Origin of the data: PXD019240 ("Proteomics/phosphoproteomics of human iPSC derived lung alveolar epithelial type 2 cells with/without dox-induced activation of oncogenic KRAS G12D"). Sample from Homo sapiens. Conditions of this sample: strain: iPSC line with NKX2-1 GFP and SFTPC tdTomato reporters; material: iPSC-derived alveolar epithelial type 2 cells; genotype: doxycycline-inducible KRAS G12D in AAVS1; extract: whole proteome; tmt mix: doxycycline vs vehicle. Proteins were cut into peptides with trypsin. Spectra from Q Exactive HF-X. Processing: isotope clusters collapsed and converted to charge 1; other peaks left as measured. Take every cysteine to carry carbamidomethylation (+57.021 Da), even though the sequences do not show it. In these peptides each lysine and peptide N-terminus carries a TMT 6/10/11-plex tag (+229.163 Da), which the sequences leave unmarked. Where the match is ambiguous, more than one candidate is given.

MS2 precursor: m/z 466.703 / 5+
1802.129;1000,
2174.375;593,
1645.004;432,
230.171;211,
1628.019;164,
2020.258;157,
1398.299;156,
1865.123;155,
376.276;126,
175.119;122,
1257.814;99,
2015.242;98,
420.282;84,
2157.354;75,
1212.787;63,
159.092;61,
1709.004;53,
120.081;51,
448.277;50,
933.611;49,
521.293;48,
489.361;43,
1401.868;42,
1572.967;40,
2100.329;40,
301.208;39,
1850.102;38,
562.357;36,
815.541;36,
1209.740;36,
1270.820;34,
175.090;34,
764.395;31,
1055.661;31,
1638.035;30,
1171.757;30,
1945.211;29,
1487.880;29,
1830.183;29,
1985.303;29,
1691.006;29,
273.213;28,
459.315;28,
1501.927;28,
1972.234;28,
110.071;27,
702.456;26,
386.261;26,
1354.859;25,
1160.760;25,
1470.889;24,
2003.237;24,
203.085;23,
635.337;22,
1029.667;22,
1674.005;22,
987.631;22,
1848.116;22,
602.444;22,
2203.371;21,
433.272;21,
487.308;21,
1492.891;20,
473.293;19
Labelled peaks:
159.09: imm(W)
230.17: intact tag
376.28: y1+
433.27: b8+++
562.36: y2+
702.46: b2+
815.54: b3+
1055.66: b5-NH3+
1160.76: y6+
1209.74: b7-NH3+
1257.81: y7+
1638.04: b9-NH3+
1985.30: y11+
Hits:
  DKITRPGAKLWK, 0.90
Calculated mass: 2328.4817 Da; Explained intensity: 15%; Backbone bonds with an ion: 8 of 11; Source protein: DnaJ homolog subfamily B member 11 (DNAJB11, Q9UBS4); Species: Homo sapiens; Neutral mass: 2328.479 Da; Residues the ladder does not order: T4-R5, G7-A8, K9-L10